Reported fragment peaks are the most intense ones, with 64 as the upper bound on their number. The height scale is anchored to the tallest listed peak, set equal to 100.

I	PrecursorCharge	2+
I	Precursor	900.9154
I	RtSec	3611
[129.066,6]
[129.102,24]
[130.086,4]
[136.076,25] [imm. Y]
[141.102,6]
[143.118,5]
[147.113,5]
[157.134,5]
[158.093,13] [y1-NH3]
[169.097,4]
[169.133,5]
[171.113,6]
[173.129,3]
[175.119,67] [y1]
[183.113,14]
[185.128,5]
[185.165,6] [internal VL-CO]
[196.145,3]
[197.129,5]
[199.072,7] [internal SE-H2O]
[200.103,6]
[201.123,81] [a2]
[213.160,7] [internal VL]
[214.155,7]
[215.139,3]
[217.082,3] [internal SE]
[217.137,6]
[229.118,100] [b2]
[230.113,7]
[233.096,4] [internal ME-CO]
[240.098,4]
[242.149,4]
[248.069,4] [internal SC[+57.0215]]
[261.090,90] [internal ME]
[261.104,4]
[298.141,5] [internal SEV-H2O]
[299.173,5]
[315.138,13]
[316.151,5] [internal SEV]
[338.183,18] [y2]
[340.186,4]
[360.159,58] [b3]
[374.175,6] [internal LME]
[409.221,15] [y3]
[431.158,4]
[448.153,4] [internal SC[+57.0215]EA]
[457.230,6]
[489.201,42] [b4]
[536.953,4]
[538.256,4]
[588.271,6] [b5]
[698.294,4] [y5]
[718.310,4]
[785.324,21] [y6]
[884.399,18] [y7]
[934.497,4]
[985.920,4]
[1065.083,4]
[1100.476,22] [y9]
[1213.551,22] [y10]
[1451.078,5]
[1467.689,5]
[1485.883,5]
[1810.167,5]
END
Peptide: DLMEVLSEVSC[+57.0215]EAYR
Match probability: 0.99
Other candidates: -
Modified residues: carbamidomethylation on C11; Elemental formula: C75H121N19O28S2; Theoretical neutral mass: 1799.8070 Da; Precursor mass error: +5.1 ppm; Share of listed intensity explained: 75%; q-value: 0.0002; Organism: Vibrio anguillarum; Precursor neutral mass: 1799.816 Da

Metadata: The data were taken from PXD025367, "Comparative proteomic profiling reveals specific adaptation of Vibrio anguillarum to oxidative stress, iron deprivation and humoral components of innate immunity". The sample was sourced from Vibrio anguillarum. The study examines how the fish pathogen Vibrio anguillarum adapts its proteome to conditions mimicking vibriosis: growth phase, oxidative stress, iron limitation and exposure to salmon serum (complement). Cell pellets and secretomes were profiled by label-free proteomics. Cleavage enzyme: trypsin. Spectra from Q Exactive, fragmentation method HCD.